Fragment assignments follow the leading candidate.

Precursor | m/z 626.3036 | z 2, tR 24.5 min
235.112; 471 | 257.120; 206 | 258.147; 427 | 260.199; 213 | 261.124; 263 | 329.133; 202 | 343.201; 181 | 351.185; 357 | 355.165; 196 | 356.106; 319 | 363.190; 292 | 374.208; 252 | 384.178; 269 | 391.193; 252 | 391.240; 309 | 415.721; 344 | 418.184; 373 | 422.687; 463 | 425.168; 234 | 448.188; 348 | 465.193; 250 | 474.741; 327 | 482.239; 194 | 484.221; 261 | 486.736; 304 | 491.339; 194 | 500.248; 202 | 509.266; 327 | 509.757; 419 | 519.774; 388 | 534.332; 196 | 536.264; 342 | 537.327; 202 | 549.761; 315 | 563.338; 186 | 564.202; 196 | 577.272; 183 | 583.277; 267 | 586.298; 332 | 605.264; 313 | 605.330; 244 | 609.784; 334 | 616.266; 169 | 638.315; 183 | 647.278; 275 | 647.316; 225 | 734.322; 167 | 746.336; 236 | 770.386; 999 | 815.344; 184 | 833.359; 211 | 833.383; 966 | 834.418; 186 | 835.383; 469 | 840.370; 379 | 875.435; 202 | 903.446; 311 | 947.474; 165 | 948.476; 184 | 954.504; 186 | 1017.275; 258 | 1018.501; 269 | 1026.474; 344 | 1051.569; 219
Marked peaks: 363.190 y3 +SEK, 500.248 y4 +H, 647.278 y5 +M(ox), 746.336 y6 +V, 833.383 y7 +S, 235.112 b2 +YA, 605.330 b6, 258.147 y2-H2O, 482.239 y4-H2O, 536.264 y10-NH3 2+
Ranked matches:
1. YAALSVM(ox)HSEK (prob. 99%)
Modifications: oxidation on M7; Elemental formula: C54H86N14O18S; Calculated monoisotopic mass: 1250.5965 Da; Neutral mass: 1250.593 Da; Peptide ends: one end was not made by the enzyme; Order not shown by the fragments: Y1-A2, A3-L4, S9-K11

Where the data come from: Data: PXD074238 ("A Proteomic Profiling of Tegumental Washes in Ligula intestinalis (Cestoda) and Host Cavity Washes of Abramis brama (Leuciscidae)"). Sample conditions: extract: PBS wash with protease inhibitors. Protein digestion was performed with trypsin. Which instrument? timsTOF Pro.